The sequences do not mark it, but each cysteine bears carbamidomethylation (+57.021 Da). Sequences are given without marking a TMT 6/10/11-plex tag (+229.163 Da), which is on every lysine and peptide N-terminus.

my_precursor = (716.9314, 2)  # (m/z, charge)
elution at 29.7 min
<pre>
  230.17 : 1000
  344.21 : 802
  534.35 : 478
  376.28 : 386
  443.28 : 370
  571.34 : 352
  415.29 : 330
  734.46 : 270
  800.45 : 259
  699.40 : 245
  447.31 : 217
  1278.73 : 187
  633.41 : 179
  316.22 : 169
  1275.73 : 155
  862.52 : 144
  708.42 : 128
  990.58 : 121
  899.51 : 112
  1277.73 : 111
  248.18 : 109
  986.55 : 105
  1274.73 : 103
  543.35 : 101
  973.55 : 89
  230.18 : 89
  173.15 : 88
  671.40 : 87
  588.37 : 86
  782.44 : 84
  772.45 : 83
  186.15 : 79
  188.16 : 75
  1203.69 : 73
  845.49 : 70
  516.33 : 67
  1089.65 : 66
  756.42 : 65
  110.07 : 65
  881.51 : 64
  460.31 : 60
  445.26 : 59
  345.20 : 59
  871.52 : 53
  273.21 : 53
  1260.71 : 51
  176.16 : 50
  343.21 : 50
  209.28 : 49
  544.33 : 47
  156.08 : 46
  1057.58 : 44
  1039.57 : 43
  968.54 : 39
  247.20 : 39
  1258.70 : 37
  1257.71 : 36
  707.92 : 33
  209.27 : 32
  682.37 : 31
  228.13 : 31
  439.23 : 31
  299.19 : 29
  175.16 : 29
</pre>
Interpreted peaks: y1 +K at 376.28, y2 +A at 447.31, y3 +S at 534.35, y4 +V at 633.41, y5 +T at 734.46, y6 +Q at 862.52, y7 +Q at 990.58, y8 +V at 1089.65, b1 +N at 344.21, b2 +V at 443.28, b3 +Q at 571.34, b4 +Q at 699.40, b5 +T at 800.45, b6 +V at 899.51, b7 +S at 986.55, b8 +A at 1057.58, y3-H2O at 516.33, y6-NH3 at 845.49, y7-NH3 at 973.55, b4-NH3 at 682.37, b5-H2O at 782.44, b6-H2O at 881.51, b7-H2O at 968.54, b8-H2O at 1039.57, a1 at 316.22, a2 at 415.29, a3 at 543.35, a4 at 671.40, a5 at 772.45, a6 at 871.52, parent-H2O++ at 707.92, parent-NH3++ at 708.42, int. VQ at 228.13, cleaved tag at 230.17
Peptide: NVQQTVSAK (0.99)
Modified residues: only the fixed ones
Calculated mass: 1431.8451 Da
Error: +2.2 ppm
Share of listed intensity explained: 76%
Bond coverage: 8 of 8
Neutral mass: 1431.848 Da
Order taken from the database: none

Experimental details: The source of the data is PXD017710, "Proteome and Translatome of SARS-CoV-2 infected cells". The sample was obtained from Homo sapiens. The sample: run type: fraction series; material: cells; fraction: 5. Digest: trypsin. Fragment spectra were generated by HCD and measured on Q Exactive HF.